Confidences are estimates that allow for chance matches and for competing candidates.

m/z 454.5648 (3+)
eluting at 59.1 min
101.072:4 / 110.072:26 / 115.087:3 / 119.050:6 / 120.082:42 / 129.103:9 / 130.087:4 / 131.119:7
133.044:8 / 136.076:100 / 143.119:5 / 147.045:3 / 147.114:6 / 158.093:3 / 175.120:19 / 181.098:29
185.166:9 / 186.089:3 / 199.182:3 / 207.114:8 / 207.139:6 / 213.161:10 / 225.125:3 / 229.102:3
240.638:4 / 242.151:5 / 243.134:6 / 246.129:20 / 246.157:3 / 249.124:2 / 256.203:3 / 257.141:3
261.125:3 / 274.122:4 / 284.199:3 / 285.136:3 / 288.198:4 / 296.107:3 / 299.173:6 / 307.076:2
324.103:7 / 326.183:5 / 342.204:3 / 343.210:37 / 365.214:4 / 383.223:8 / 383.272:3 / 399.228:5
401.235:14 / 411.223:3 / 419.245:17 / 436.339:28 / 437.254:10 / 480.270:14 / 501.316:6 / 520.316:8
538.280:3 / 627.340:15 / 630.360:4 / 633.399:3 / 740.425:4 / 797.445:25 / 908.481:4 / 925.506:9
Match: YC(+57.02)LQGLFHPAR
P(correct): 0.99
Not ruled out: none
Mods: carbamidomethylation on C2 | Calculated mass: 1360.6710 Da | Mass error: +1.1 ppm | Matched intensity: 60% | Bond coverage: 9 of 10 | From protein: Splicing factor 3B subunit 1 (SF3B1, O75533) | Protein positions: 1249-1259 | Precursor neutral mass: 1360.673 Da | Stretches of unproven order: Y1-C2
Assigned peaks:
175.12 → y(1)
246.16 → y(2)
343.21 → y(3)
480.27 → y(4)
240.64 → y(4)(2+)
627.34 → y(5)
740.43 → y(6)
797.45 → y(7)
399.23 → y(7)(2+)
925.51 → y(8)
324.10 → b(2)
158.09 → y(1)-17
326.18 → y(3)-17
908.48 → y(8)-17
296.11 → a(2)
186.09 → internal-QG
242.15 → internal-LQ
246.13 → internal-C(+57.02)L-28
257.14 → internal-FH-28
274.12 → internal-C(+57.02)L
285.14 → internal-FH
299.17 → internal-LQG
101.07 → imm Q
110.07 → imm H
120.08 → imm F
133.04 → imm C(cam)
136.08 → imm Y

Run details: Sample organism: Homo sapiens. Sample details: material: liver tissue; method: LC-MS/MS, Q Exactive HF. Fragmentation: HCD.